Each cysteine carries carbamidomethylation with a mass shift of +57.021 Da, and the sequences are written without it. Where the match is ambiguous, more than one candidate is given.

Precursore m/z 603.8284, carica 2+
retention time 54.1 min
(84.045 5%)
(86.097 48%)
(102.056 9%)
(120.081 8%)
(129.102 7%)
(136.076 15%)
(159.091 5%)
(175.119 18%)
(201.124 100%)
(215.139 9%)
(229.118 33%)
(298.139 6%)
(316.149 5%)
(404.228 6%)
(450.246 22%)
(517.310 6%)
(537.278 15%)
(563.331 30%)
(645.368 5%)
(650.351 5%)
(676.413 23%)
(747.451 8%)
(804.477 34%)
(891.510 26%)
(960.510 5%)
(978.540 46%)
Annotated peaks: 175.119 y1 +R, 450.246 y3 +FQ, 563.331 y4 +L, 676.413 y5 +I, 747.451 y6 +A, 804.477 y7 +G, 891.510 y8 +S, 978.540 y9 +S, 229.118 b2 +DL, 316.149 b3 +S, 298.139 b3-H2O, 201.124 a2, 84.045 imm. Q-NH3, 86.097 imm. L/I, 120.081 imm. F
Sequence: DLSSGAILFQR 0.99
Formula: C53H87N15O17
Precursor error: +1.5 ppm
Matched intensity: 83%
Backbone bonds with an ion: 8 of 10
Neutral mass: 1205.642 Da
Stretches of unproven order: D1-L2, F9-Q10

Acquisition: Experimental condition: organism: biofilm bacterial community (Sphingomonas, Caulobacter, Acidovorax); material: biofilm scraped from pool wall; setting: storage pool for radioactive materials in a nuclear facility. The enzyme used for digestion was trypsin. Spectrometer: Q Exactive HF.